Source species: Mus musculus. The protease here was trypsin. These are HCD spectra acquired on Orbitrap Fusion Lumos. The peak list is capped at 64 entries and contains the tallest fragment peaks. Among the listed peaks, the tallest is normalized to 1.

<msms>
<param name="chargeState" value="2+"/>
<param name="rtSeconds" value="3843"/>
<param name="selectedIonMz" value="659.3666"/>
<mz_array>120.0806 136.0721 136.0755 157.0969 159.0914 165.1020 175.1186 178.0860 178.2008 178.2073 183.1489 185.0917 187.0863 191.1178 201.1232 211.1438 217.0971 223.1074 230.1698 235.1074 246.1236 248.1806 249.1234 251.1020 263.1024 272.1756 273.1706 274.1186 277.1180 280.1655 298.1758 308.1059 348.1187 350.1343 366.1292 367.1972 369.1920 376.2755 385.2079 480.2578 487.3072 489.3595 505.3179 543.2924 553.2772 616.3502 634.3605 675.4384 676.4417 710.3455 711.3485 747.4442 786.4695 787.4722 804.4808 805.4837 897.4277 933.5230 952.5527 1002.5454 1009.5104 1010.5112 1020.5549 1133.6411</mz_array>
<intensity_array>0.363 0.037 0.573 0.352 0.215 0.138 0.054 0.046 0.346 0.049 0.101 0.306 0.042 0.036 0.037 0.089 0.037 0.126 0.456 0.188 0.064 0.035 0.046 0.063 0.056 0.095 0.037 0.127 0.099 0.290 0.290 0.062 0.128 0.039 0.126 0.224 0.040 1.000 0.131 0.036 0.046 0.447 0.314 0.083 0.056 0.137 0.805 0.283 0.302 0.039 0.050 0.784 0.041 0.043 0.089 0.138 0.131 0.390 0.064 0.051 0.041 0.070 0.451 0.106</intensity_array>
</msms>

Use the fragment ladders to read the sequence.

The precursor appears at m/z 659.3666 with charge 2+; its neutral mass is 1316.719 Da.

Take water plus a proton (19.018) as the start and read the y series from the C-terminus:
y1 376.2755: +357.2577 = K(+229.16)
y2 505.3179: +129.0424 = E
y3 634.3605: +129.0426 = E
y4 747.4442: +113.0837 = L/I
y5 933.5230: +186.0788 = W
y6 1020.5549: +87.0319 = S
y7 1133.6411: +113.0862 = L/I
Spacing between the final y ion and MH+: 184.08 = possibly P + S

Take a proton (1.007) as the start and read the b series from the N-terminus:
b2 185.0917: +184.0844 = possibly P + S
b3 298.1758: +113.0841 = L/I
b4 385.2079: +87.0321 = S

What the steps support is [gap 184.0844]LSWLEEK(+229.16); they leave the rest open. Each L may be isoleucine.

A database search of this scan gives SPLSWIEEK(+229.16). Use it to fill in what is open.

- SP: calculated 184.085, observed 184.0844
Peptide mass: 1316.718 Da (calculated).

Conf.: 99%
Annotation:
y1	376.2755
y3	634.3605
y4	747.4442
cleaved tag	230.1698
y6	1020.5549
y5	933.5230
a2	157.0969
y2	505.3179
b2	185.0917
b3-H2O	280.1655
b3	298.1758
b4-H2O	367.1972
immonium W	159.0914
y3-H2O	616.3502
b4	385.2079
int. SW	274.1186
y7	1133.6411
int. PL-CO	183.1489
int. PL	211.1438
int. SW-CO	246.1236
b5-H2O	553.2772
y6-H2O	1002.5454
y2-H2O	487.3072
int. LS	201.1232